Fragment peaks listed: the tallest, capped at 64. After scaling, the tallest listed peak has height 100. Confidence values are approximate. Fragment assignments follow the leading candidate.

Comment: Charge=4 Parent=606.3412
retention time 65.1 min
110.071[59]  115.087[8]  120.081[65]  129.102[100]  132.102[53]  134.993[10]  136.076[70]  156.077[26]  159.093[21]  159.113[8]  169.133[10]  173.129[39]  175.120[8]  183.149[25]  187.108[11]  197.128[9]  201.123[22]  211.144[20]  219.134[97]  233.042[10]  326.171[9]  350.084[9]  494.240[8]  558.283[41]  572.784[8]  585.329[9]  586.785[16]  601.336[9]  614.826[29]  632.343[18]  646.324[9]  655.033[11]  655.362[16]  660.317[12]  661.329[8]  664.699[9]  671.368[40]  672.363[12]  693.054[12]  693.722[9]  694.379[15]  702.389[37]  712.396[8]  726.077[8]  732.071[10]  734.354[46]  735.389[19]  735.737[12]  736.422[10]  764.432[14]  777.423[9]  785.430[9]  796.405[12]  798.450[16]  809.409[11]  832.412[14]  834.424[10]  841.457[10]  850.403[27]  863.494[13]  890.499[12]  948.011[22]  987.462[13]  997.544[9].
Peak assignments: 132.10 is y1 +L, 219.13 is y2 +S, 850.40 is b7, 987.46 is b8 +H, 494.24 is b8++, 558.28 is b9++ +K, 614.83 is b10++ +I, 671.37 is b11++ +L, 890.50 is b15++, 948.01 is b16++ +D, 632.34 is b16+++, 664.70 is b17+++ +P, 702.39 is b18+++ +L, 201.12 is y2-H2O, 159.11 is int(VS-CO), 183.15 is int(LP-CO), 187.11 is int(VS), 211.14 is int(LP), 326.17 is int(DPL), 110.07 is immonium H, 136.08 is immonium Y
Peptide matches: {"RNDSYTLHKILPNKVDPLVSL": "99%"}
Modified residues: none | Formula: C109H180N30O32 | Intensity explained: 47% | Backbone bonds with an ion: 11 of 20 | Protein: 26S proteasome regulatory subunit 8 (PSMC5, P62195) | Protein's organism: Homo sapiens | Neutral mass: 2421.336 Da

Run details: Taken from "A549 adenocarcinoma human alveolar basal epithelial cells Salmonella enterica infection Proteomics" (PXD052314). Species listed for the study: Escherichia coli and Homo sapiens. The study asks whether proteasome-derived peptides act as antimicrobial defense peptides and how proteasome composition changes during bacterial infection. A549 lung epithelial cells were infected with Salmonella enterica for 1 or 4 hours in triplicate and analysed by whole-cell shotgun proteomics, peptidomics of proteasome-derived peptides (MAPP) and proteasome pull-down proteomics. Recorded for this sample: strain: A549; material: cells. Data were acquired on peptides that had not been treated with a protease. Precursors were fragmented using HCD; instrument: Orbitrap Exploris 480.